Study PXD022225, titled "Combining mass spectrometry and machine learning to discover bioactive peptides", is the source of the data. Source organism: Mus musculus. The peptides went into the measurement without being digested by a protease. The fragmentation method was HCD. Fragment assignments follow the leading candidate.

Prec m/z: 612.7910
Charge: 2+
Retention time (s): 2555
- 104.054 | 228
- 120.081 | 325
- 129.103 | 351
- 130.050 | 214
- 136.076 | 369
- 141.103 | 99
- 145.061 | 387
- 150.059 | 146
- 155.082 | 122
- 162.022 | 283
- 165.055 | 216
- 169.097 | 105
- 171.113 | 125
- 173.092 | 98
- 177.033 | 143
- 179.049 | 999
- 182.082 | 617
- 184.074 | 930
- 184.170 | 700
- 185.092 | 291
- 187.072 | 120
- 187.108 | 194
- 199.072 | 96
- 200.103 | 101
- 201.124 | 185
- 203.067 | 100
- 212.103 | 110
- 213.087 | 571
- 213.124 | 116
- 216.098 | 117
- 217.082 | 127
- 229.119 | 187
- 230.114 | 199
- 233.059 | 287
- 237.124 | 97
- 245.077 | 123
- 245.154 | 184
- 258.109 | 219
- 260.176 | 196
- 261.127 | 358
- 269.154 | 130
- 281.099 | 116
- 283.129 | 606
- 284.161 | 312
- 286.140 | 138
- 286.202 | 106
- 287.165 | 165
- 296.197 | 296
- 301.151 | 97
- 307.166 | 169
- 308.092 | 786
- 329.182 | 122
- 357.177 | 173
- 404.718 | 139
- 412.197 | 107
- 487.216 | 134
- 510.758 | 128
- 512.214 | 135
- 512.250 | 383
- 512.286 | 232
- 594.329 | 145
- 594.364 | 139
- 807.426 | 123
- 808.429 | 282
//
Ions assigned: 136.076 [imm Y], 182.082 [y1], 187.072 [b2], 283.129 [y2], 487.216 [b5]
Peptide candidates:
1. ADTQAVADAVTY (confidence 0.90)
Chemical formula: C52H81N13O21
Theoretical neutral mass: 1223.5670 Da
Mass error: +0.4 ppm
Cleavages seen: 4 of 11
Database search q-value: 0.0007
Source protein: Proteasome subunit beta type-6 (Psmb6, Q60692)
Organism: Mus musculus
Observed mass: 1223.567 Da